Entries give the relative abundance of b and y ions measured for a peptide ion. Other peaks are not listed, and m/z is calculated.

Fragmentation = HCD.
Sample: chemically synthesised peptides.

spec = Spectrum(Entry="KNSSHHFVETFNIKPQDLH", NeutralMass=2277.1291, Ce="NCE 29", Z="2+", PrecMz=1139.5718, mz_array=[609.2991, 1062.0371, 691.3270, 737.3940, 1005.4951, 554.2681, 937.4639, 269.1608, 838.3954, 156.0768, 1066.5065, 384.1878, 714.8364, 835.4259, 850.4781, 931.4708, 964.5211, 1018.5029, 1075.5243, 1111.5895, 1212.6372, 771.3784, 947.9816, 974.9869, 1167.5542, 1314.6226, 1341.6797, 1428.6655, 1541.7495], intensity_array=[100, 25, 20, 20, 20, 18, 16, 14, 14, 11, 11, 9, 5, 5, 5, 5, 5, 5, 5, 5, 5, 2, 2, 2, 2, 2, 2, 2, 2], ann=["y_5", "b_18 2+", "b_6", "y_6", "b_17 2+", "b_5", "b_8", "y_2", "b_7", "y_1", "b_9", "y_3", "b_12 2+", "b_14 2+", "y_7", "y_15 2+", "y_8", "y_17 2+", "y_18 2+", "y_9", "y_10", "b_13 2+", "b_16 2+", "y_16 2+", "b_10", "b_11", "y_11", "b_12", "b_13"])

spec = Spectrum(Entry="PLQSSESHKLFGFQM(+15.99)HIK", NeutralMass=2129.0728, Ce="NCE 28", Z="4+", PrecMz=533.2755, mz_array=[211.1441, 640.6526, 597.9664, 896.4460, 678.3473, 147.1128, 544.2912, 672.3497, 260.1969, 339.2027, 496.9308, 624.3017, 632.8472, 656.3383, 513.2667, 876.4396, 410.2127, 497.7513, 512.2577, 568.7997, 568.9557, 642.3093, 701.3766, 729.8724, 744.8926, 809.4139, 852.9299, 866.4003, 1023.5081, 397.2558, 426.2347, 433.7038, 438.7234, 467.9202, 486.9174, 529.6036, 554.2933, 627.8275], intensity_array=[100, 100, 80, 80, 70, 50, 50, 50, 40, 40, 40, 40, 40, 40, 30, 30, 20, 20, 20, 20, 20, 20, 20, 20, 20, 20, 20, 20, 20, 10, 10, 10, 10, 10, 10, 10, 10, 10], ann=["b_2", "y_16 3+", "y_15 3+", "y_15 2+", "y_17 3+", "y_1", "y_4", "y_5", "y_2", "b_3", "y_12 3+", "b_16 3+", "y_10 2+", "b_12 2+", "b_5", "y_7", "y_6 2+", "b_9 2+", "y_8 2+", "y_9 2+", "y_14 3+", "b_6", "y_11 2+", "b_13 2+", "y_12 2+", "y_13 2+", "y_14 2+", "b_8", "y_8", "y_3", "b_4", "b_8 2+", "y_7 2+", "y_11 3+", "b_13 3+", "b_14 3+", "b_10 2+", "b_11 2+"])

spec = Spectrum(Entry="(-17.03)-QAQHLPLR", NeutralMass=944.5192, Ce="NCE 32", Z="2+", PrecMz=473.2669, mz_array=[385.2558, 448.1939, 498.3398, 318.2030, 635.3987, 561.2780, 175.1190, 311.1350, 183.0764, 288.2030, 658.3307, 771.4148], intensity_array=[100, 51, 43, 23, 21, 19, 18, 5, 4, 3, 2, 2], ann=["y_3", "b_4", "y_4", "y_5 2+", "y_5", "b_5", "y_1", "b_3", "b_2", "y_2", "b_6", "b_7"])

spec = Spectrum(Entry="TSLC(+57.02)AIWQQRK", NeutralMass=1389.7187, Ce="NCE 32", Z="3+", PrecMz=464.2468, mz_array=[745.4104, 545.2847, 929.5316, 559.3311, 601.8268, 858.4944, 465.2694, 189.0870, 645.3428, 431.2725, 373.2088, 429.7509, 1089.5623, 147.1128, 303.2139], intensity_array=[100, 83, 41, 38, 38, 38, 26, 25, 24, 22, 18, 16, 13, 7, 6], ann=["y_5", "y_8 2+", "y_7", "y_4", "y_9 2+", "y_6", "y_7 2+", "b_2", "y_10 2+", "y_3", "y_5 2+", "y_6 2+", "y_8", "y_1", "y_2"])